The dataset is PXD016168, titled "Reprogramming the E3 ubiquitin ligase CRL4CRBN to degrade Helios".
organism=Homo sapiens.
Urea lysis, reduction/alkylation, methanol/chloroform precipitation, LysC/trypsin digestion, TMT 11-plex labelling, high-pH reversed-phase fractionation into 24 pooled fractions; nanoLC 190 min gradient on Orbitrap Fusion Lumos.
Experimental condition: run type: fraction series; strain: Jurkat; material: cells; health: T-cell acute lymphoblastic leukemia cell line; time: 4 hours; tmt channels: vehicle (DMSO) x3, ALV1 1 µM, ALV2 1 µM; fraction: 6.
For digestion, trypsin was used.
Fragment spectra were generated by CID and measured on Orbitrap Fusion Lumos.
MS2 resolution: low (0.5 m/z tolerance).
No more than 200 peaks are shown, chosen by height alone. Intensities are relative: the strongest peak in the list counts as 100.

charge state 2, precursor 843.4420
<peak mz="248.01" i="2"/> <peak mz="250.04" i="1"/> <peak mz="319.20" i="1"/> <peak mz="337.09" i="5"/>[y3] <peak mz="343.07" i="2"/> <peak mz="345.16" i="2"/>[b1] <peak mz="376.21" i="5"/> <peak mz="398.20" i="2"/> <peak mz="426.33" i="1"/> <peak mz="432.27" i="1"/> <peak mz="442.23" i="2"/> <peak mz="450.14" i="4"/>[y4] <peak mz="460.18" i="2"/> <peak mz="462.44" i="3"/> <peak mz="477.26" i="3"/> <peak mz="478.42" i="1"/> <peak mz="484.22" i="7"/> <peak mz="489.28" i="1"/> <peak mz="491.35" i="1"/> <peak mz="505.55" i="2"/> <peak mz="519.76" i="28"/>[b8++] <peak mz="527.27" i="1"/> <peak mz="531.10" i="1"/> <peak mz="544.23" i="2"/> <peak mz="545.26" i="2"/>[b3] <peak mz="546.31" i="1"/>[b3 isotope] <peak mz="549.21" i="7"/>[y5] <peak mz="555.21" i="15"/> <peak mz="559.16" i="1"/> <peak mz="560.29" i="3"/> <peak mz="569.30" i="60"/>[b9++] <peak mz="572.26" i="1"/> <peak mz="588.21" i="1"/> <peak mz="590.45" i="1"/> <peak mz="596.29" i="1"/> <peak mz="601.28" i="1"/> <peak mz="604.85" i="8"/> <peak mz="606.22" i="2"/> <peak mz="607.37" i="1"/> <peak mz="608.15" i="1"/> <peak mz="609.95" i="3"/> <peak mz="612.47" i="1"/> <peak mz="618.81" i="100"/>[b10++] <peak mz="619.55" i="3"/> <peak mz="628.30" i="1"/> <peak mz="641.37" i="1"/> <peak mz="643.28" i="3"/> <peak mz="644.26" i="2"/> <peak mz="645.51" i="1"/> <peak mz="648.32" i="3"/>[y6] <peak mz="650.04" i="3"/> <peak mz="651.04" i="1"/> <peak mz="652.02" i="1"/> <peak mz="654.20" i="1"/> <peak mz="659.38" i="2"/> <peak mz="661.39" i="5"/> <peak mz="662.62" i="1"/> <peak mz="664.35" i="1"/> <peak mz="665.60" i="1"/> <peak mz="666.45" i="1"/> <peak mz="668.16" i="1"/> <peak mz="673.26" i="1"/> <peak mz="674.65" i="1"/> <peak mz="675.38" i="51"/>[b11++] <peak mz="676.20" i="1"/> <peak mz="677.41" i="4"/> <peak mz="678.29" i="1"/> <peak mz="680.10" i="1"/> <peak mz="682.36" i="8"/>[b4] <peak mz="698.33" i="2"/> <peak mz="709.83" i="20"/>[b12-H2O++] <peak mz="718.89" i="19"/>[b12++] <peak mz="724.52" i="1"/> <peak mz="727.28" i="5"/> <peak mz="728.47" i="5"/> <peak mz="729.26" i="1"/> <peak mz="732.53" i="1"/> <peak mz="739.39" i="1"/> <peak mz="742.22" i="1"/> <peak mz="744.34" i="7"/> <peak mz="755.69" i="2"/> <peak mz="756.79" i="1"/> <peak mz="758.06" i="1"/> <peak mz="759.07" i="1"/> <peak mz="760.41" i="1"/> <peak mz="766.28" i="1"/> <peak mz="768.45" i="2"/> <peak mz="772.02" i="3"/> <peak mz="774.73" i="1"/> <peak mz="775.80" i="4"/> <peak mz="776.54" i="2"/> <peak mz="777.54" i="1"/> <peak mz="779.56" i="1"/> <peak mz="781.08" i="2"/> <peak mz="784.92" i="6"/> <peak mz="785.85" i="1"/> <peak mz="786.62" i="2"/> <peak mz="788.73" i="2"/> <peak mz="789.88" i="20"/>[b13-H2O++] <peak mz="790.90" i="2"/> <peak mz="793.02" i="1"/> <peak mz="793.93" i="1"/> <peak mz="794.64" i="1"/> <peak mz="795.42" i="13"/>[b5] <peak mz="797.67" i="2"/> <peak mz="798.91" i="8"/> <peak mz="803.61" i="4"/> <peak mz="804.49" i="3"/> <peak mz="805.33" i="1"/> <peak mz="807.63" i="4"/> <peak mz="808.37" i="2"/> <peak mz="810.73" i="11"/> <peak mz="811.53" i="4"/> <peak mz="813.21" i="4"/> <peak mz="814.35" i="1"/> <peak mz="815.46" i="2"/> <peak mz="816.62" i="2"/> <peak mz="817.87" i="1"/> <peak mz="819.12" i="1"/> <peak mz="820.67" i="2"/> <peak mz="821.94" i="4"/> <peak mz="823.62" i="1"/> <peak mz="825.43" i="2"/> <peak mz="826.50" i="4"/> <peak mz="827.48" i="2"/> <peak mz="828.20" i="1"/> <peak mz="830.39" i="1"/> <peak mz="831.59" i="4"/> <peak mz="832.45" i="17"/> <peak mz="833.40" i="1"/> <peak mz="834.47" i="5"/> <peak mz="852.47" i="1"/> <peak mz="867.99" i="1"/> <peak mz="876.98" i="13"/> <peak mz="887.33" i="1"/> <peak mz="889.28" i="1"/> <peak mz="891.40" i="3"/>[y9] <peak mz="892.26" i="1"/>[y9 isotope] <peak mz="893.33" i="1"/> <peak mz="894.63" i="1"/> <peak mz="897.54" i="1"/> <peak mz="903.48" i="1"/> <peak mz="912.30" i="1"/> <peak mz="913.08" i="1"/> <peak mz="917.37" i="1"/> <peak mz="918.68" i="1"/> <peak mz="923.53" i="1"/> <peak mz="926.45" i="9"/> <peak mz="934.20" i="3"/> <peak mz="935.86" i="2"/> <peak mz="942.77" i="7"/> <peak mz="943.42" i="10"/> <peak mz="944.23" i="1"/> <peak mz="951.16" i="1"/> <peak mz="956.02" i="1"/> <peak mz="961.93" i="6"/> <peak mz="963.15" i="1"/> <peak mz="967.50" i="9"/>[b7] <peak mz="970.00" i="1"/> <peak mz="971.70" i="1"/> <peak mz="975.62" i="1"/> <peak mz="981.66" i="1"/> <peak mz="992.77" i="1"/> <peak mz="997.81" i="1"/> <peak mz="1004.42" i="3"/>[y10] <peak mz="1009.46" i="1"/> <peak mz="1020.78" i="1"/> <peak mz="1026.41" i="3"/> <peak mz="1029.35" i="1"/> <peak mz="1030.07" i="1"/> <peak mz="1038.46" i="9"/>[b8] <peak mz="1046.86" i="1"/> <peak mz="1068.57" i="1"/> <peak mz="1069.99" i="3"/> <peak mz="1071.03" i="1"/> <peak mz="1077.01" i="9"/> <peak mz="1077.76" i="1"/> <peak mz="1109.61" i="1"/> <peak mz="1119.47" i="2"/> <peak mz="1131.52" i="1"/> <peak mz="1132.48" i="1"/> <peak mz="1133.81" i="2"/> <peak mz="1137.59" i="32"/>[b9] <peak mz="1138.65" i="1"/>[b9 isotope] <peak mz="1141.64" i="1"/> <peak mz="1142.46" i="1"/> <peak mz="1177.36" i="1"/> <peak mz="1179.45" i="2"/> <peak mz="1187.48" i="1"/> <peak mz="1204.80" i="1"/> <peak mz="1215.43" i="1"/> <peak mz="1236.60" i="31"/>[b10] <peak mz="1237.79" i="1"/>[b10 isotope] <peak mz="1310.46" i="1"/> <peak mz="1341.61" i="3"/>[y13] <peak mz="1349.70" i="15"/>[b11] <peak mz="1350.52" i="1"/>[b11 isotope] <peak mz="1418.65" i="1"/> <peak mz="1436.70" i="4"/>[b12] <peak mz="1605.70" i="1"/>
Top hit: (+229.16)-DLSHIGDAVVISC(+57.02)A
ID confidence: very high
Monoisotopic mass: 1684.8657 Da | Cleavages seen: 10 of 13 | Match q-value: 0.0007 | Protein match: Proliferating cell nuclear antigen (PCNA, P12004) | Location: 150-163 | Organism: Homo sapiens | Precursor neutral mass: 1684.869 Da | Cleavage: one end was not made by the enzyme | Residues the ladder does not order: L2-S3, G6-D7, C13-A14